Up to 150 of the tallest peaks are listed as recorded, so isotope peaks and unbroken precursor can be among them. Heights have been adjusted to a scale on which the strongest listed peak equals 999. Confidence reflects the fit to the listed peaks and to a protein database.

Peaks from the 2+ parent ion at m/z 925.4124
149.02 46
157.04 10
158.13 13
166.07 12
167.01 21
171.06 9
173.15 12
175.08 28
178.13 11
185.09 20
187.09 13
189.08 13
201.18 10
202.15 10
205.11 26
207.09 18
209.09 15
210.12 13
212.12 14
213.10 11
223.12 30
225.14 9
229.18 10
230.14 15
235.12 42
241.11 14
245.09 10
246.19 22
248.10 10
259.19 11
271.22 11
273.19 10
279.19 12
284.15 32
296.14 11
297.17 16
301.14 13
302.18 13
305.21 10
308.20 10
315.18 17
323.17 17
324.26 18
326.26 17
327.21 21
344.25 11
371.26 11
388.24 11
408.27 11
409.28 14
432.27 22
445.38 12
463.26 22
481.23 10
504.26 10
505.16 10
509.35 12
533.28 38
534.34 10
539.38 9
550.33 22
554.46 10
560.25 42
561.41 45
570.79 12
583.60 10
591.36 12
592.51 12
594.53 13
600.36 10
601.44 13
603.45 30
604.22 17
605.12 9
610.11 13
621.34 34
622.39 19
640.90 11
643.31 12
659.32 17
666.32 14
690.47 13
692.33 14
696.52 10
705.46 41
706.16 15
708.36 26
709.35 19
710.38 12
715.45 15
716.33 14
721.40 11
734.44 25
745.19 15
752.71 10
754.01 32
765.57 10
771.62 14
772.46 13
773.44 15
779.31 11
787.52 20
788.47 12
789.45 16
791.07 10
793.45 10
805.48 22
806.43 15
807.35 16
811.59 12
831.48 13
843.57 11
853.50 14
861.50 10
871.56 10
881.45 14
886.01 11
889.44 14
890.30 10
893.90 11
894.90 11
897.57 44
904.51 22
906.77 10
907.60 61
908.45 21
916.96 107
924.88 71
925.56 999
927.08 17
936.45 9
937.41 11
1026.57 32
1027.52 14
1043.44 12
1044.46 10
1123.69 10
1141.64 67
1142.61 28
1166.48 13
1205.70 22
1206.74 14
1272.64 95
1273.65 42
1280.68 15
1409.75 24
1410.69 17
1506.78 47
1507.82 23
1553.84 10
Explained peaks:
m/z 463.26: y4
m/z 550.33: y5 +S
m/z 621.34: y6 +A
m/z 734.44: y7 +L
m/z 897.57: y8 +Y
m/z 1026.57: y9 +E
m/z 1141.64: y10 +D
m/z 1272.64: y11 +M
m/z 1409.75: y12 +H
m/z 705.46: y12 2+
m/z 1506.78: y13 +P
m/z 754.01: y13 2+
m/z 861.50: y15 2+ +TN
m/z 230.14: b2 +QT
m/z 344.25: b3 +N
m/z 709.35: b6 +PHM
m/z 158.13: y1-NH3
m/z 533.28: y5-NH3
m/z 212.12: b2-H2O
m/z 326.26: b3-H2O
m/z 327.21: b3-NH3
m/z 560.25: b5-H2O
m/z 561.41: b5-NH3
m/z 692.33: b6-NH3
m/z 807.35: b7-NH3
m/z 936.45: b8-NH3
m/z 534.34: y5-NH3 iso1
m/z 622.39: y6 iso1
m/z 1027.52: y9 iso1
m/z 1142.61: y10 iso1
m/z 1273.65: y11 iso1
m/z 1410.69: y12 iso1
m/z 1507.82: y13 iso1
Shortlist: {"QTNPHMDEYLASSNSR": "almost certain"}
Mods: none | Calculated monoisotopic mass: 1848.8061 Da | Precursor mass error: +2.3 ppm | Bond coverage: 12 of 15 | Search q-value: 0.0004 | Protein: DUF4460 domain-containing protein (Tb09.160.1280, Q38FQ8) | Location: 547-562 | Neutral mass: 1848.810 Da

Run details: The sample was sourced from Trypanosoma brucei. Sample conditions: strain: procyclic form 29-13; material: mitochondrial extract; extract: streptavidin pulldown of biotinylated proteins; genotype: RESC8-TurboID, RESC14 RNAi. The proteins underwent trypsin digestion. Which instrument and fragmentation? Orbitrap Fusion Lumos and HCD. Fragments were measured at unit resolution, so match them within 0.5 m/z.